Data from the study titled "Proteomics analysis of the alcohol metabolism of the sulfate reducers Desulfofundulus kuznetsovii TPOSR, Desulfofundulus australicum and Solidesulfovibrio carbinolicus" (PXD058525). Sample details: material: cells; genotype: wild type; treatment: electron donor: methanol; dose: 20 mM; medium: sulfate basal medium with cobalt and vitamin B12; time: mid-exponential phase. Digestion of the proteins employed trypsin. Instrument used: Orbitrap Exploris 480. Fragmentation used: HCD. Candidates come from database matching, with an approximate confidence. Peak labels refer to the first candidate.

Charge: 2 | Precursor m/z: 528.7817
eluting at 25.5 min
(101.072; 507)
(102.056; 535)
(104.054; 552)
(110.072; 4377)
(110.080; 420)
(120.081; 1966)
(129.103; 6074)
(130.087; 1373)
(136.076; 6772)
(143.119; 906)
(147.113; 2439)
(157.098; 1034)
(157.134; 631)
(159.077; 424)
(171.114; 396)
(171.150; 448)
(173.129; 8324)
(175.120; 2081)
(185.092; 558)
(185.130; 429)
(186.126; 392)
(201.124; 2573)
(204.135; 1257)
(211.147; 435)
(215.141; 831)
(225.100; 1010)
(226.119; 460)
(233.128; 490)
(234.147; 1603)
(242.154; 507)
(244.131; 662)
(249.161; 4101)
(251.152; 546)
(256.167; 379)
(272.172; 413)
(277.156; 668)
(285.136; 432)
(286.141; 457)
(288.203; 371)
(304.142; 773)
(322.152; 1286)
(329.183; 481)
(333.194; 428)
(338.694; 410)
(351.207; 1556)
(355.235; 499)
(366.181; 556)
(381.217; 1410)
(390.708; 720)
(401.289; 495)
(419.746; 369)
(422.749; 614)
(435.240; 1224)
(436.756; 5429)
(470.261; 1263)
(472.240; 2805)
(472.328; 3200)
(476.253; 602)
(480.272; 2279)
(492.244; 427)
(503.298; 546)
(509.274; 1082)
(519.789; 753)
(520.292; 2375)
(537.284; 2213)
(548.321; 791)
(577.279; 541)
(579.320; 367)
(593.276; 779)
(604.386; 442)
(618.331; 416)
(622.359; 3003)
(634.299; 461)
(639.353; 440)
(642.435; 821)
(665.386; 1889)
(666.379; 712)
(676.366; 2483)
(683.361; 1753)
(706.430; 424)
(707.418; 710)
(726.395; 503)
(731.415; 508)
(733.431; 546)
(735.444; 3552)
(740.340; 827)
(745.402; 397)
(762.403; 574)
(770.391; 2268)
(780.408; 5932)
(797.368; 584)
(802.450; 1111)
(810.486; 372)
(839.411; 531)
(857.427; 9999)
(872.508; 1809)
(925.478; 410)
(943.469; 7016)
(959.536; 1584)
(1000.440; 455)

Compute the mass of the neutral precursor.
M = (m/z − 1.00728) × 2 = 1055.549 Da.

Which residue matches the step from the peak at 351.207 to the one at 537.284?
Subtraction gives 186.077, which matches the residue mass of tryptophan (W) (186.079).

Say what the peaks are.
120.081 imm(F) | 129.103 y1-18 | 130.087 y1-17 | 136.076 imm(Y) | 147.113 y1 | 186.126 y2-18 | 204.135 y2 | 249.161 a2 | 277.156 b2 | 333.194 y5(2+) | 351.207 y3 | 390.708 y6(2+) | 472.240 y7(2+) | 537.284 y4 | 577.279 internal DKWF | 593.276 internal YDKW | 665.386 y5 | 762.403 y6-18 | 780.408 y6 | 943.469 y7

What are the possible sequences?
IYDKWFGK
Reliability: secure, 99%

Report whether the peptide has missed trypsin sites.
n = 1; after K4.

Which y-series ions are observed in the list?
y1, y2, y3, y4, y5, y6 and y7.

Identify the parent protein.
Amino acid ABC transporter substrate-binding protein (C3Y92_19265, A0A4P6HPM8, Solidesulfovibrio carbinolicus), residues 249 to 256.